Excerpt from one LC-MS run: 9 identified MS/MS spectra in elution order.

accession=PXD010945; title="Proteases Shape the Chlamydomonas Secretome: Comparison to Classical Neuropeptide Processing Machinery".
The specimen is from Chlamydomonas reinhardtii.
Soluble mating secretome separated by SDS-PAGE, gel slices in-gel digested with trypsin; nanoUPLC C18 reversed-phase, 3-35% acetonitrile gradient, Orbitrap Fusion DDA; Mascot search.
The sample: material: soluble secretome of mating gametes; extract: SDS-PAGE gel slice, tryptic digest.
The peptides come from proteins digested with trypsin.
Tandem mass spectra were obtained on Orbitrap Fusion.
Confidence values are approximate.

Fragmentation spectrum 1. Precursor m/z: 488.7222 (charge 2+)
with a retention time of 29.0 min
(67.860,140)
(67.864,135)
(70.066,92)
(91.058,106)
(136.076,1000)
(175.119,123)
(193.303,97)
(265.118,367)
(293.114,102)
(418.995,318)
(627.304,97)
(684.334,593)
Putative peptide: YEGPEPER [90%]
Intensity explained: 75%
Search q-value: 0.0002
Precursor neutral mass: 975.430 Da
Ions assigned: 70.066: immonium P | 136.076: immonium Y | 175.119: y1 | 265.118: a2 | 293.114: b2 | 627.304: y5 | 684.334: y6

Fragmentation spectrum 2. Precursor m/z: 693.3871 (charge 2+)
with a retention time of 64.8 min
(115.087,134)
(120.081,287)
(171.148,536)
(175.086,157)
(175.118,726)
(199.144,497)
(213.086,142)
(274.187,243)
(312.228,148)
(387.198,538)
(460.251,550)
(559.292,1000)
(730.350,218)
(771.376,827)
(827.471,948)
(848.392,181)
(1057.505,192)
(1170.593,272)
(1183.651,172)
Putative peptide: VVLFRPDQNAAR [90%]
Intensity explained: 72%
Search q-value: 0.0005
Precursor neutral mass: 1384.760 Da
Ions assigned: 120.081: immonium F | 171.148: a2 | 175.118: y1 | 199.144: b2 | 213.086: internal-PD | 312.228: b3 | 559.292: y5 | 771.376: y7 | 827.471: b7 | 1057.505: y9-NH3 | 1170.593: y10-NH3

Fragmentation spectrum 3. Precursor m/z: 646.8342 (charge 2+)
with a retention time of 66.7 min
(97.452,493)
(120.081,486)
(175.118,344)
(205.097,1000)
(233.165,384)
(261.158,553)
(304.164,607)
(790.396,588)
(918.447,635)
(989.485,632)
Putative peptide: GFVAQTSDVVGGR [90%]
Intensity explained: 75%
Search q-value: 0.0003
Precursor neutral mass: 1291.654 Da
Ions assigned: 120.081: immonium F | 175.118: y1 | 205.097: b2 | 304.164: b3 | 790.396: y8 | 918.447: y9 | 989.485: y10

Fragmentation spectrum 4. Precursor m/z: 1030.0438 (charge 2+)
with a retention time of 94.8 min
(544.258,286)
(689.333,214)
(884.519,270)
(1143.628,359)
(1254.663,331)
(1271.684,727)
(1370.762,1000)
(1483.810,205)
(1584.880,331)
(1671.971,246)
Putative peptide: YSHSTIVQTSAPIELGSLR [90%]
Intensity explained: 89%
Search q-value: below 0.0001
Precursor neutral mass: 2058.073 Da
Ions assigned: 544.258: b10-NH3++ | 689.333: b6 | 884.519: y8 | 1143.628: y11 | 1254.663: y12-NH3 | 1271.684: y12 | 1370.762: y13 | 1584.880: y15

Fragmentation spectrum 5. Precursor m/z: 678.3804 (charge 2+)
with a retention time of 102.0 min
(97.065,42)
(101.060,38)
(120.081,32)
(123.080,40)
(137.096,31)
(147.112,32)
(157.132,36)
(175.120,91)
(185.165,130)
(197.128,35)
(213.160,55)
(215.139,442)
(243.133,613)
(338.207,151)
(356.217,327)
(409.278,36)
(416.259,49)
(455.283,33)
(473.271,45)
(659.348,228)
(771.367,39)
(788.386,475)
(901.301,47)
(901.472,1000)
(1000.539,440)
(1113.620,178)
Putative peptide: ELLVLENELQR [99%]
Intensity explained: 91%
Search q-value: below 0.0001
Precursor neutral mass: 1354.746 Da
Ions assigned: 175.120: y1 | 185.165: internal-LV-CO | 213.160: internal-LV | 215.139: a2 | 243.133: b2 | 338.207: b3-H2O | 356.217: b3 | 416.259: y3 | 455.283: b4 | 659.348: y5 | 771.367: y6-NH3 | 788.386: y6 | 901.472: y7 | 1000.539: y8 | 1113.620: y9

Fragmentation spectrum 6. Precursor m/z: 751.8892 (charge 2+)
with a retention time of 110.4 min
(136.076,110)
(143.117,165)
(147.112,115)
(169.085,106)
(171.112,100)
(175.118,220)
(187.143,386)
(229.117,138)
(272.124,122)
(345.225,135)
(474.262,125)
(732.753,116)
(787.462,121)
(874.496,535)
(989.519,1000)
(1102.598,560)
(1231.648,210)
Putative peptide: GDVELDSSLLEGIR [99%]
Intensity explained: 80%
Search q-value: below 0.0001
Precursor neutral mass: 1501.764 Da
Ions assigned: 143.117: internal-GI-CO | 171.112: internal-GI | 175.118: y1 | 229.117: internal-VE | 272.124: b3 | 345.225: y3 | 474.262: y4 | 787.462: y7 | 874.496: y8 | 989.519: y9 | 1102.598: y10 | 1231.648: y11

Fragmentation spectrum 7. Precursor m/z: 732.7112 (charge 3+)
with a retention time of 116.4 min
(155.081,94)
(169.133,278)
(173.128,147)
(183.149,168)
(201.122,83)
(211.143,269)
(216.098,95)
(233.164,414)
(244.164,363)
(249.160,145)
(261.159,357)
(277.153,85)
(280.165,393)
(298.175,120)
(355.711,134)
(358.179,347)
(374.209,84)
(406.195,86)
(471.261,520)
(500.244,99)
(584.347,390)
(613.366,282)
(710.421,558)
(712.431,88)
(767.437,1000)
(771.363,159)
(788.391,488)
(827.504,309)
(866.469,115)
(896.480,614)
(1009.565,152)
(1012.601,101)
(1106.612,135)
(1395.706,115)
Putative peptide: LYEANPLSDSPLEGPPEVLR [90%]
Intensity explained: 43%
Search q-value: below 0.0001
Precursor neutral mass: 2195.112 Da
Ions assigned: 249.160: a2 | 277.153: b2 | 280.165: internal-PLS-H2O | 298.175: internal-PLS | 355.711: y6++ | 406.195: b3 | 613.366: y5 | 710.421: y6 | 767.437: y7 | 896.480: y8 | 1009.565: y9 | 1106.612: y10 | 1395.706: y13

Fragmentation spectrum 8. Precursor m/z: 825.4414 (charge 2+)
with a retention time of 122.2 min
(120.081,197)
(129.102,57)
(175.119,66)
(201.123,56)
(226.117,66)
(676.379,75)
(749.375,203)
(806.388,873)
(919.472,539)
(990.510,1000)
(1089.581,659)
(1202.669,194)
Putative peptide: FGVGSLVALGGFQNQR [90%]
Intensity explained: 95%
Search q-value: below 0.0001
Precursor neutral mass: 1648.868 Da
Ions assigned: 120.081: immonium F | 175.119: y1 | 201.123: internal-SL | 749.375: y6 | 806.388: y7 | 919.472: y8 | 990.510: y9 | 1089.581: y10 | 1202.669: y11

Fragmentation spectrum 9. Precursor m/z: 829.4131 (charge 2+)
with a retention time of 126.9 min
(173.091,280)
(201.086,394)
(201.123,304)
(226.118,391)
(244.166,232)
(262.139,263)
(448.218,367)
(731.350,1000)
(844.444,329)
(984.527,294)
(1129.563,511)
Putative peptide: EALSQGLDLPWWDK [90%]
Intensity explained: 71%
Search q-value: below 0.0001
Precursor neutral mass: 1656.812 Da
Ions assigned: 173.091: a2 | 201.086: b2 | 201.123: internal-LS | 262.139: y2 | 448.218: y3 | 731.350: y5 | 1129.563: y9